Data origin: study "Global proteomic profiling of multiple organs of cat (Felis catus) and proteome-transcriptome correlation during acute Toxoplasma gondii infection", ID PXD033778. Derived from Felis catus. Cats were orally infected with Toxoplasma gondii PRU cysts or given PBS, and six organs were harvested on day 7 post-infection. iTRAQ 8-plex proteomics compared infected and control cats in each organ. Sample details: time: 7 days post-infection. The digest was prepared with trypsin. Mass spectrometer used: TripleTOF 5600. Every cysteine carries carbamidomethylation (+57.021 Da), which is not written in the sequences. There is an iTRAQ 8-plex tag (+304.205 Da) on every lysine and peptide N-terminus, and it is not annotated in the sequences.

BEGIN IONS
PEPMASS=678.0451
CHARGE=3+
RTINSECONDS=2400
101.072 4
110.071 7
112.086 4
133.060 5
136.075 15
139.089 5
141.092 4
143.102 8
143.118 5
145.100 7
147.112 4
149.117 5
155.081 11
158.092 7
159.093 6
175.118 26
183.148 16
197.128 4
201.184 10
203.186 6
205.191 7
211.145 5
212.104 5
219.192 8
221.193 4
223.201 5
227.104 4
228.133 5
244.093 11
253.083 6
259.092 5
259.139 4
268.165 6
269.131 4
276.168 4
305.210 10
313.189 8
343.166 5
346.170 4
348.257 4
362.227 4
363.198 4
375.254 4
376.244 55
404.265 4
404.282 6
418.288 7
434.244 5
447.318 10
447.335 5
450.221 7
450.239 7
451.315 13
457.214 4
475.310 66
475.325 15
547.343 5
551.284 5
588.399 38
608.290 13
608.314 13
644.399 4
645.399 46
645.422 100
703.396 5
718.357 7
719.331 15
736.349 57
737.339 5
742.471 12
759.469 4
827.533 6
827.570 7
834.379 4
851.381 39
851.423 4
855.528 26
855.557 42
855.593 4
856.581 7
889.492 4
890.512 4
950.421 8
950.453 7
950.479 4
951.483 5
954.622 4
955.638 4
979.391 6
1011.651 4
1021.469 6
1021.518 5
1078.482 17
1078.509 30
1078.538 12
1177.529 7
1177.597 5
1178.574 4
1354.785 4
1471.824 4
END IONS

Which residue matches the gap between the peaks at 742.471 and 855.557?
The difference is 113.086, which corresponds to leucine or isoleucine (L/I), residue mass 113.084.

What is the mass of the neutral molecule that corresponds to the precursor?
2031.113 Da; that is (m/z − 1.00728) times 3.

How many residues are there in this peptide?
18 residues long.

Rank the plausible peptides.
AVLGPLVGAVDQGTSSTR - confident

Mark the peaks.
645.422 (b4), 736.349 (y7), 376.244 (b1), 855.557 (b6), 851.381 (y8), 588.399 (b3), 1078.509 (y11), 175.118 (y1), 183.148 (internal-PL-CO), 475.325 (b2), 719.331 (y7-NH3), 608.290 (y6), 742.471 (b5), 155.081 (internal-GP), 244.093 (internal-DQ), 305.210 (whole tag), 447.318 (a2), 450.239 (y4), 158.092 (y1-NH3), 718.357 (y7-H2O), 950.453 (y9), 268.165 (internal-LGP), 211.145 (internal-PL), 228.133 (internal-VGA), 551.284 (y5), 1177.597 (y12), 101.072 (imm Q), 363.198 (y3), 1011.651 (b8), 954.622 (b7), 112.086 (imm R-NH3), 346.170 (y3-NH3), 348.257 (a1), 276.168 (y2), 259.139 (y2-NH3)